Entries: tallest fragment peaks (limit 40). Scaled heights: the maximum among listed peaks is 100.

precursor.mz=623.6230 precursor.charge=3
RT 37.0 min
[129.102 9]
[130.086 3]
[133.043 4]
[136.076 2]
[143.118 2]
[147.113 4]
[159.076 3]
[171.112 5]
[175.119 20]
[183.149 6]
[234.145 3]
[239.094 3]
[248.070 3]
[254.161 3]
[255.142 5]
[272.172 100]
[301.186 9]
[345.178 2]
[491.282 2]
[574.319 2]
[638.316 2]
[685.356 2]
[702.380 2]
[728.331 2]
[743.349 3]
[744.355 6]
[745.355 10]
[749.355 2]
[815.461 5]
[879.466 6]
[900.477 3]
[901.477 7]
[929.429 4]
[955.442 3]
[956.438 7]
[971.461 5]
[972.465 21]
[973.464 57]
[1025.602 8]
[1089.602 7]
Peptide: LGSDC[+57.0215]SC[+57.0215]PILQM[+15.9949]KESK, probability 0.90
Mods: carbamidomethylation on C5, carbamidomethylation on C7 and oxidation on M12
Molecular formula: C75H129N21O28S3
Monoisotopic mass: 1867.8478 Da
Share of listed intensity explained: 20%
Backbone bonds with an ion: 7 of 15
Fragment ions:
[129.102 9] "y1-H2O"
[130.086 3] "y1-NH3"
[133.043 4] "imm(C(cam))"
[136.076 2] "n/a"
[143.118 2] "a2"
[147.113 4] "y1"
[159.076 3] "n/a"
[171.112 5] "b2"
[175.119 20] "n/a"
[183.149 6] "n/a"
[234.145 3] "y2"
[239.094 3] "n/a"
[248.070 3] "n/a"
[254.161 3] "n/a"
[255.142 5] "n/a"
[272.172 100] "n/a"
[301.186 9] "n/a"
[345.178 2] "y3-H2O"
[491.282 2] "y4"
[574.319 2] "y5-CH4SO"
[638.316 2] "y5"
[685.356 2] "n/a"
[702.380 2] "y6-CH4SO"
[728.331 2] "n/a"
[743.349 3] "n/a"
[744.355 6] "n/a"
[745.355 10] "n/a"
[749.355 2] "y6-NH3"
[815.461 5] "y7-CH4SO"
[879.466 6] "y7"
[900.477 3] "n/a"
[901.477 7] "n/a"
[929.429 4] "n/a"
[955.442 3] "n/a"
[956.438 7] "n/a"
[971.461 5] "n/a"
[972.465 21] "n/a"
[973.464 57] "n/a"
[1025.602 8] "y9-CH4SO"
[1089.602 7] "y9"

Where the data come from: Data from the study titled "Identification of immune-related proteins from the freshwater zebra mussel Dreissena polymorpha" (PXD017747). The sample was sourced from Dreissena polymorpha. The enzyme used for digestion was trypsin. Run on Q Exactive HF.